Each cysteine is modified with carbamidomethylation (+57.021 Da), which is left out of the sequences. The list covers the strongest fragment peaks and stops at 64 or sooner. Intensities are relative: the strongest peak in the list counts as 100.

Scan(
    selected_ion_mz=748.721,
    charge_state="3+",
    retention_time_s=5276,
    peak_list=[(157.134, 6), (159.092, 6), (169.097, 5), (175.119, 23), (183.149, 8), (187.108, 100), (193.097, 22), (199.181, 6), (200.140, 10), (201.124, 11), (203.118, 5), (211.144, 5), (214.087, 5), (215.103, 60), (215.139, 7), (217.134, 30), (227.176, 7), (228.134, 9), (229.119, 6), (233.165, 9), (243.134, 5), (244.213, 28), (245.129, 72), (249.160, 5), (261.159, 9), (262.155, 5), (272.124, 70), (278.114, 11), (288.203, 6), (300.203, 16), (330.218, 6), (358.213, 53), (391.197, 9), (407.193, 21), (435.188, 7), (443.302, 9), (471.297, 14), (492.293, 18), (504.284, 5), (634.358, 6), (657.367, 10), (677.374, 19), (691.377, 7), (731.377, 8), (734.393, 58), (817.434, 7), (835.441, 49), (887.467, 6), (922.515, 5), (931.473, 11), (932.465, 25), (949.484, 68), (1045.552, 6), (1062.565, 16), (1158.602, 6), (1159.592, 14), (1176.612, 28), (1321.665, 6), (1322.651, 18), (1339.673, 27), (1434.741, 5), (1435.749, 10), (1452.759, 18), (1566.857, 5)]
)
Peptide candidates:
- DVGYPFILYNLNTGGQGFIR | 99%
PTMs: none; Chemical formula: C105H154N26O29; Share of listed intensity explained: 82%; Backbone bonds with an ion: 14 of 19; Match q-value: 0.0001; Protein's organism: Entamoeba histolytica; Measured neutral mass: 2243.141 Da; Order taken from the database: D1-V2, P5-I7, G15-Q16, G17-F18
Explained peaks:
  175.119 y1
  288.203 y2
  492.293 y4
  677.374 y6
  734.393 y7
  835.441 y8
  949.484 y9
  1062.565 y10
  1176.612 y11
  1339.673 y12
  1452.759 y13
  215.103 b2
  272.124 b3
  435.188 b4
  817.434 y8-H2O
  931.473 y9-H2O
  932.465 y9-NH3
  1045.552 y10-NH3
  1158.602 y11-H2O
  1159.592 y11-NH3
  1321.665 y12-H2O
  1322.651 y12-NH3
  1434.741 y13-H2O
  887.467 b8-H2O
  187.108 a2
  407.193 a4
  199.181 internal IL-CO
  200.140 internal NL-CO
  217.134 internal PF-CO
  227.176 internal IL
  228.134 internal NL
  233.165 internal FI-CO
  245.129 internal PF
  261.159 internal FI
  278.114 internal YN
  358.213 internal PFI
  391.197 internal LYN
  471.297 internal PFIL
  504.284 internal ILYN
  634.358 internal PFILY

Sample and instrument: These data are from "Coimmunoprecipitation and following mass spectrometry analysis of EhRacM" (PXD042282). The analysed material came from Entamoeba histolytica HM-1:IMSS. Sample details: strain: HM-1:IMSS; material: trophozoites; genotype: empty vector (pEhEx-HA mock); treatment: DSP crosslinking; medium: BIS medium; extract: anti-HA co-immunoprecipitation eluate. Proteolysis was carried out with trypsin. Instrument used: Orbitrap Fusion Lumos.